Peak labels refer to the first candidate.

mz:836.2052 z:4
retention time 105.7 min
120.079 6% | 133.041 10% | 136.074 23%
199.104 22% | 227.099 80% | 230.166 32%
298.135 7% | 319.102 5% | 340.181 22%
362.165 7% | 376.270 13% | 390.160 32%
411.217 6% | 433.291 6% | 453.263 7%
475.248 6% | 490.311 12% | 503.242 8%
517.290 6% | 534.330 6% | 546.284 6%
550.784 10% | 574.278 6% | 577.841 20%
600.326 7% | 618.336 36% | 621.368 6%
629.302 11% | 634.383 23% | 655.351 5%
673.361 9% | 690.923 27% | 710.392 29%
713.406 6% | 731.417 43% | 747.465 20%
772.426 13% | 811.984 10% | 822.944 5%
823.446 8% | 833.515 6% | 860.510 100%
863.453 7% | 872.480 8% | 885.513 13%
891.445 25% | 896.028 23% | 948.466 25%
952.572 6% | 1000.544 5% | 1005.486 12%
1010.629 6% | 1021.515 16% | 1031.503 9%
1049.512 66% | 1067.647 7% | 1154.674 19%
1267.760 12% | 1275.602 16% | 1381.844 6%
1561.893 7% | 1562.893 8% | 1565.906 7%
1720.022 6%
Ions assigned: 376.270 is y1 +K(tmt), 490.311 is y2 +N, 710.392 is y4 +GY, 1067.647 is y5 +K(tmt), 534.330 is y5^2, 1154.674 is y6 +S, 577.841 is y6^2, 1267.760 is y7 +L, 634.383 is y7^2, 690.923 is y8^2 +I, 747.465 is y9^2 +I, 811.984 is y10^2 +E, 1720.022 is y11 +P, 860.510 is y11^2, 896.028 is y12^2 +A, 952.572 is y13^2 +L, 517.290 is b2 +(tmt)-TW, 618.336 is b3 +T, 731.417 is b4 +L, 891.445 is b5 +C(cam), 948.466 is b6 +G, 1049.512 is b7 +T, 1275.602 is b9 +PE, 600.326 is b3-18, 713.406 is b4-18, 1031.503 is b7-18, 863.453 is a5, 1021.515 is a7, 199.104 is internal TP, 227.099 is internal PE, 298.135 is internal APE, 319.102 is internal C(cam)GT, 340.181 is internal PEI, 390.160 is internal PEY, 411.217 is internal LAPE, 453.263 is internal PEII, 503.242 is internal PEYL, 574.278 is internal PEYLA, 133.041 is Imm-C(cam), 136.074 is Imm-Y, 230.166 is tag ion
Plausible peptides: {"(tmt)-TWTLC(cam)GTPEYLAPEIILSK(tmt)GYNK(tmt)": "99%"}
Chemical formula: C146[13C]12H248N31[15N]3O42S
Calculated mass: 3340.8350 Da
Precursor error: -12.9 ppm
Share of listed intensity explained: 83%
Bond coverage: 19 of 22
Precursor neutral mass: 3340.792 Da
Residues whose order the peaks leave open: T1-W2, P8-E9, G20-Y21

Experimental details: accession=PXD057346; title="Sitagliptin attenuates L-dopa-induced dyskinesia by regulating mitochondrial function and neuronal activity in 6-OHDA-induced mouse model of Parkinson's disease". organism=Mus musculus. The sample: run type: fraction series; material: striatum; mixed conditions: vehicle + L-dopa and sitagliptin + L-dopa; fraction: fraction 01. Protease used: trypsin. Acquisition details: instrument Orbitrap Exploris 240, fragmentation HCD.